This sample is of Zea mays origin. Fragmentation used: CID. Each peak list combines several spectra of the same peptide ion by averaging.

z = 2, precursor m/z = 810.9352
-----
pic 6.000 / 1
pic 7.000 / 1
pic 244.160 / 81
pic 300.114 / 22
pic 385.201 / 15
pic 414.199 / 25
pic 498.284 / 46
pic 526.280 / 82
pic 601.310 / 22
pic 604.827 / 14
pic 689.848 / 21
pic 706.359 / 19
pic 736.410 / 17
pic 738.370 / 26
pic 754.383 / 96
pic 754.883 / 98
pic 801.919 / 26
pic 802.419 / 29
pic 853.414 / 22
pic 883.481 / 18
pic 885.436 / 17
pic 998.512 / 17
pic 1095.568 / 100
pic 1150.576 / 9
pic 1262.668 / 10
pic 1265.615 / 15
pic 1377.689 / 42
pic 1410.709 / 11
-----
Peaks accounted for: y2 at 244.160; y5 at 601.310; y6 at 738.370; y7 at 885.436; y8 at 998.512; y9 at 1095.568; y10(2+) at 604.827; y12 at 1410.709; y13(2+) at 754.383; b5 at 526.280; b7 at 736.410; b8 at 883.481; b11 at 1262.668; b12 at 1377.689; a5 at 498.284; precursor-H2O(2+) at 801.919; precursor-NH3(2+) at 802.419; internal PSD at 300.114; y13(2+) M+1 at 754.883
Candidate: LPSDLPLFHEIDPK - 0.99
Calculated monoisotopic mass: 1619.8559 Da
Backbone bonds with an ion: 10 of 13
Stretches of unproven order: S3-D4, E10-I11, P13-K14